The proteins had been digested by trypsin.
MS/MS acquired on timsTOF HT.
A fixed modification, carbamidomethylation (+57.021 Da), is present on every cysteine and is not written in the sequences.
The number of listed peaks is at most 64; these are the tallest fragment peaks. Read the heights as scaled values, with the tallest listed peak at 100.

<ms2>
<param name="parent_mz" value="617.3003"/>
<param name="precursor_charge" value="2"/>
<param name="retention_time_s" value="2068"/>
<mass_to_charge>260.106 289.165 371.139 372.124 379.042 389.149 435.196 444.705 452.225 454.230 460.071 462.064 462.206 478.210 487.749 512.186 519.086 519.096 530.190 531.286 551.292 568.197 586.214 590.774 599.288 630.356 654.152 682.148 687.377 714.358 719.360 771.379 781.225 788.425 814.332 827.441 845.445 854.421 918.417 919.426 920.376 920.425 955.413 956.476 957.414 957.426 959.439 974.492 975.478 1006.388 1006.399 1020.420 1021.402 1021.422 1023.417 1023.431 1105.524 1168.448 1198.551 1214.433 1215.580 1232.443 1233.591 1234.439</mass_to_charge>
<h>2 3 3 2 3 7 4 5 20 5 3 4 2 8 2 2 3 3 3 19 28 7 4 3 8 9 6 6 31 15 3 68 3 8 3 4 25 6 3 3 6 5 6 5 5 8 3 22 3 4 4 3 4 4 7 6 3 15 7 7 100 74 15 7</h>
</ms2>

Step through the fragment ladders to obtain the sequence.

Neutral mass 1232.586 Da (precursor m/z 617.3003, 2+).

y ions, from the C-terminus, starting at water plus a proton (19.018):
y 531.286: +512.268 = a stretch that the mass alone does not identify
y 630.356: +99.070 = V
y 687.377: +57.021 = G
y 788.425: +101.048 = T
y 845.445: +57.020 = G
y 974.492: +129.047 = E
y 1105.524: +131.032 = M
Last y ion to whole peptide (MH+): 128.07 = Q

From a start of one proton (1.007), the b ions read from the N-terminal end:
b2 260.106: +259.099 = possibly C(+57.02) + V, or M + Q (order not shown)
b3 389.149: +129.043 = E

Combined: QMEGTGV<gap 512.268>. These steps give only the mass of each gap.

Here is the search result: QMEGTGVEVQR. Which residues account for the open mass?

The gap of 512.268 is EVQR, calculated 512.271.
Peptide mass: 1232.582 Da (calculated).

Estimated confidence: 99%
Assignments: {"687.38": "y6", "845.45": "y8", "974.49": "y9", "531.29": "y4", "1233.59": "precursor", "630.36": "y5", "788.43": "y7", "389.15": "b3", "956.48": "y9-H2O", "827.44": "y8-H2O", "530.19": "b5-NH3", "1105.52": "y10", "371.14": "b3-H2O", "814.33": "b8-H2O", "260.11": "b2", "487.75": "y9(2+)", "372.12": "b3-NH3"}